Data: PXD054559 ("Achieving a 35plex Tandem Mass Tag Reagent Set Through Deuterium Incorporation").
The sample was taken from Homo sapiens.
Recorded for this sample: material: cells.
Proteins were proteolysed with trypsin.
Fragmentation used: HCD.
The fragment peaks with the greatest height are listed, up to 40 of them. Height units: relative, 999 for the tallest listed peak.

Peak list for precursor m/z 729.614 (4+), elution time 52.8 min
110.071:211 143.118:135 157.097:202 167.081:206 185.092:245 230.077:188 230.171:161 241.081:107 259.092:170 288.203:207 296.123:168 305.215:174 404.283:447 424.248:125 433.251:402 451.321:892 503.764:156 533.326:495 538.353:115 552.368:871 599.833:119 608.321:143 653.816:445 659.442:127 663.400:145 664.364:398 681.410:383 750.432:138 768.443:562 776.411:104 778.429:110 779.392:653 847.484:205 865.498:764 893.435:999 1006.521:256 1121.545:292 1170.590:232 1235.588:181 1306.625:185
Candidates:
1) [TMTpro]-VEMDNLDNAQTSGIEEPSETK[TMTpro] (confidence 99%)
Modified residues: a TMTpro tag on the N-terminus and a TMTpro tag on K21
Calculated mass: 2914.4363 Da
Explained intensity: 80%
Backbone bonds with an ion: 14 of 20
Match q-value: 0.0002
Protein match: Remodeling and spacing factor 1 (RSF1, Q96T23)
Precursor neutral mass: 2914.427 Da
Order not shown by the fragments: Q10-E16
Peaks accounted for:
110.071 211 unassigned
143.118 135 unassigned
157.097 202 int PS-CO
167.081 206 int PS-H2O
185.092 245 int PS
230.077 188 int DN
230.171 161 unassigned
241.081 107 int EE-H2O
259.092 170 int EE
288.203 207 unassigned
296.123 168 unassigned
305.215 174 whole tag
404.283 447 b1
424.248 125 y5-H2O(2+)
433.251 402 y5(2+)
451.321 892 y1
503.764 156 unassigned
533.326 495 b2
538.353 115 unassigned
552.368 871 y2
599.833 119 unassigned
608.321 143 unassigned
653.816 445 unassigned
659.442 127 unassigned
663.400 145 y3-H2O
664.364 398 b3
681.410 383 y3
750.432 138 y4-H2O
768.443 562 y4
776.411 104 unassigned
778.429 110 unassigned
779.392 653 b4
847.484 205 y5-H2O
865.498 764 y5
893.435 999 b5
1006.521 256 b6
1121.545 292 b7
1170.590 232 unassigned
1235.588 181 b8
1306.625 185 b9